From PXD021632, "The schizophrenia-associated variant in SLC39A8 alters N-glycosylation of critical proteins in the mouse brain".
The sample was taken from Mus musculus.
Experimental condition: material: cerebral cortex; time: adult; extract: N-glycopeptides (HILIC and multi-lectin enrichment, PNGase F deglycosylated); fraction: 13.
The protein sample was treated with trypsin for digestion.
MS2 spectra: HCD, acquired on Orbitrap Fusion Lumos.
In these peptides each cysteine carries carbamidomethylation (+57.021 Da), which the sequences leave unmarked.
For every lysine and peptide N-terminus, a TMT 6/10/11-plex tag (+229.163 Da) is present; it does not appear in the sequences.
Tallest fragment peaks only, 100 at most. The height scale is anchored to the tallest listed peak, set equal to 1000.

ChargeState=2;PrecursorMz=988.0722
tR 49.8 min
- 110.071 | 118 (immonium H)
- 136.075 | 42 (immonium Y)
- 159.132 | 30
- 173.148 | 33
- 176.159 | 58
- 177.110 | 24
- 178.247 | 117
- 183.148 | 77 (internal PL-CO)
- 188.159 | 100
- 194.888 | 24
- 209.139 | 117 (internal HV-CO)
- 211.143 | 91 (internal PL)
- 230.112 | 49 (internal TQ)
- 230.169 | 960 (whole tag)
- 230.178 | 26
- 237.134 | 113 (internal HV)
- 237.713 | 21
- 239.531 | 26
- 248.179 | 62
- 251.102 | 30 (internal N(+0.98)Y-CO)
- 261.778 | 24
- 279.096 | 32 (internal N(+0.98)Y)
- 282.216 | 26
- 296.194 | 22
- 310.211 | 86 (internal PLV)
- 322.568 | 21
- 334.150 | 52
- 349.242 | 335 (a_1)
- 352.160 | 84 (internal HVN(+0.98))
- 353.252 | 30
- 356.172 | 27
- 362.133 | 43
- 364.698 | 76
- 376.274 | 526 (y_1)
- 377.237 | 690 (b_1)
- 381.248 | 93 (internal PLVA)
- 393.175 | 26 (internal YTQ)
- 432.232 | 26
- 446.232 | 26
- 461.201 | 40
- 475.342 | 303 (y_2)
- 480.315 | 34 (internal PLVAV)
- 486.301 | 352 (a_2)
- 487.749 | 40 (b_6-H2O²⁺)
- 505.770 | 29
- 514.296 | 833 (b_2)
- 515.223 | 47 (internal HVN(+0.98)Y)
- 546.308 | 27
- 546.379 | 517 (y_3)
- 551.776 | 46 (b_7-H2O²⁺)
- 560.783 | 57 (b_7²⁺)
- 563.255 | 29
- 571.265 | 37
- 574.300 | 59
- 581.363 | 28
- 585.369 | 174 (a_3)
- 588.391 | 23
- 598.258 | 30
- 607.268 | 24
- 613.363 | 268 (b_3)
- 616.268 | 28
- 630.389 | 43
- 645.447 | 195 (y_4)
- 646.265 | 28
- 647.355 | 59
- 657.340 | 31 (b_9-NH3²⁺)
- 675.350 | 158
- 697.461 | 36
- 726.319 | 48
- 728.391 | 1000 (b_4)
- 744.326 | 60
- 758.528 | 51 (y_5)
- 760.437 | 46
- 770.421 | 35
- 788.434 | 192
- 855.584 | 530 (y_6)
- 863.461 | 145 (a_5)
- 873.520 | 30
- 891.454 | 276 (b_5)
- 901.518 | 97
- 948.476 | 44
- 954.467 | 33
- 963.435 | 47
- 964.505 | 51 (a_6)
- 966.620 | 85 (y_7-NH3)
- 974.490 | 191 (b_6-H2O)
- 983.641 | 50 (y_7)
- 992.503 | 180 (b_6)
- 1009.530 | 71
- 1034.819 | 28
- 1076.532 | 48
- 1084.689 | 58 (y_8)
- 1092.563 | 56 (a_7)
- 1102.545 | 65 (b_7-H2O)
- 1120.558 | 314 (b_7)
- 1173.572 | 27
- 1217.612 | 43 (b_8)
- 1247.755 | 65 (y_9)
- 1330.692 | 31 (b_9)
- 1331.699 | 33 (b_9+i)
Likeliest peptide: FHVN(+0.98)YTQPLVAVK (high)
Modified residues: deamidation on N4
Chemical formula: C88[13C]8H149N19[15N]2O23
Precursor error: -2.3 ppm
Intensity explained: 80%
Backbone bonds with an ion: 12 of 12
Protein's organism: Mus musculus